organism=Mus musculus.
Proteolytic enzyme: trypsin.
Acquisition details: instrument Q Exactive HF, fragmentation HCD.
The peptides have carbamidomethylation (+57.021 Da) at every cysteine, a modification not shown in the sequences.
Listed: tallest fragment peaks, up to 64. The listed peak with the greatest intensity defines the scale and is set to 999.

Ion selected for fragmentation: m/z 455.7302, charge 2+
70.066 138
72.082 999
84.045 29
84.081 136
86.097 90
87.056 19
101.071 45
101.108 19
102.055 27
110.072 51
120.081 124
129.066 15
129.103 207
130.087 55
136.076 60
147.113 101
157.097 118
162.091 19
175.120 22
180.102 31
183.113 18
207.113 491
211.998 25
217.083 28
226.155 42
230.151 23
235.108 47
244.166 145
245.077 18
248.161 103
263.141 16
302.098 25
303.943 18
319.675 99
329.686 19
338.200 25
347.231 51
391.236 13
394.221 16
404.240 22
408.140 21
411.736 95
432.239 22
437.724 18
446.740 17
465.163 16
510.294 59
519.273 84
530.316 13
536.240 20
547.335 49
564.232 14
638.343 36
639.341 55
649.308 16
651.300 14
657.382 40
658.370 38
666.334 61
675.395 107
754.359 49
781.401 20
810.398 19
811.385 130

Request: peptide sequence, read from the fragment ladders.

The precursor appears at m/z 455.7302 with charge 2+; its neutral mass is 909.446 Da.

y-ion ladder, read starting at the C-terminus, from H2O plus a proton (19.018):
y1 147.113: +128.095 = K
y2 248.161: +101.048 = T
y3 347.231: +99.070 = V
y4 510.294: +163.063 = Y
y5 639.341: +129.047 = E
y6 754.359: +115.018 = maybe D
y7 811.385: +57.026 = G
From the last y ion up to MH+: 99.07 = V

Here is the b series, read from the N-terminus and starting from a proton (1.007):
b ion 157.097: +156.090 = a gap that fits R, or G + V (order open)
b ion 564.232: +407.135 = an unread stretch
From the end of the b ladder to the whole peptide (MH+, less water): 328.21 = an unread stretch

These singly charged ions give only part of the sequence: VG(115.018 Da)EYVTK.

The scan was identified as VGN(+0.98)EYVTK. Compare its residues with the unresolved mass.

The gap of 115.018 is N(+0.98), calculated 115.027.
Total: 909.444 Da calculated, 909.446 Da from the precursor.

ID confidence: almost certain, 99%
Fragment matches:
m/z 72.08: immonium V
m/z 129.10: a2
m/z 84.08: immonium K-NH3
m/z 811.39: y7
m/z 157.10: b2
m/z 248.16: y2
m/z 147.11: y1
m/z 136.08: immonium Y
m/z 510.29: y4
m/z 130.09: y1-NH3
m/z 639.34: y5
m/z 347.23: y3
m/z 754.36: y6
m/z 84.05: immonium E-H2O
m/z 217.08: int. N(+0.98)E-CO
m/z 102.06: immonium E
m/z 302.10: int. GN(+0.98)E
m/z 230.15: y2-H2O
m/z 408.14: int. N(+0.98)EY
m/z 536.24: a5
m/z 101.11: immonium K
m/z 245.08: int. N(+0.98)E
m/z 263.14: int. YV
m/z 465.16: int. GN(+0.98)EY
m/z 564.23: b5